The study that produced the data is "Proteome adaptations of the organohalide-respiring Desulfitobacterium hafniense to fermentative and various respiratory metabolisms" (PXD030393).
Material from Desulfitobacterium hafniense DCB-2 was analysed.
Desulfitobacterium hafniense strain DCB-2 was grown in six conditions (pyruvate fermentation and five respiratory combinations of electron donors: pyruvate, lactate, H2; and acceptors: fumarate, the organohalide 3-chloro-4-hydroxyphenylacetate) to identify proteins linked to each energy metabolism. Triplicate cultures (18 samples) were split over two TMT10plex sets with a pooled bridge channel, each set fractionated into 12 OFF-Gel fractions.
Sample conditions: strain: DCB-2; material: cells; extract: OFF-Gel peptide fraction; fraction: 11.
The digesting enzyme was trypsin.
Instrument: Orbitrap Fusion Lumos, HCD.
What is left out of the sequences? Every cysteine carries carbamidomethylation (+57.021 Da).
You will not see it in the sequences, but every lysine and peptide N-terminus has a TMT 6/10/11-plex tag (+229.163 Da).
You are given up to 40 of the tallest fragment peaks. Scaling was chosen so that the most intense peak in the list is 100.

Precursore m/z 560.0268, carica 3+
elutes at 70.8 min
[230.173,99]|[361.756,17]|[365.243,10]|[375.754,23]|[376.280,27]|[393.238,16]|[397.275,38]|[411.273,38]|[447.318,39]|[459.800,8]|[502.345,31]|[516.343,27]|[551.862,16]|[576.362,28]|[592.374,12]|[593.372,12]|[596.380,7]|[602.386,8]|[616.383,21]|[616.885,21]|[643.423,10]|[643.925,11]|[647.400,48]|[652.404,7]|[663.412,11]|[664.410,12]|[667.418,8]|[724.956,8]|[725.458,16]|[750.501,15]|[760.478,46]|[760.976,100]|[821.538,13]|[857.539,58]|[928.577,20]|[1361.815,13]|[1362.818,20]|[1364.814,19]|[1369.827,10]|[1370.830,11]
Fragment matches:
cleaved tag: 230.173
a_1: 365.243
b_2++: 375.754
y_1: 376.280
b_1: 393.238
b_3++: 411.273
y_2: 447.318
b_4++: 459.800
b_5++: 516.343
b_6++: 551.862
y_3: 576.362
b_7++: 616.383
b_7++ isotope: 616.885
y_8++: 643.423
y_8++ isotope: 643.925
y_4: 647.400
b_2: 750.501
y_5: 760.478
b_3: 821.538
y_6: 857.539
y_7: 928.577
Candidate: YKAPLAEAK
Confidence in the match: almost certain, 99%
Mods: only the fixed ones | Monoisotopic mass: 1677.0434 Da | Cleavages seen: 8 of 8 | Taxon: Desulfitobacterium hafniense | Residues the ladder does not order: none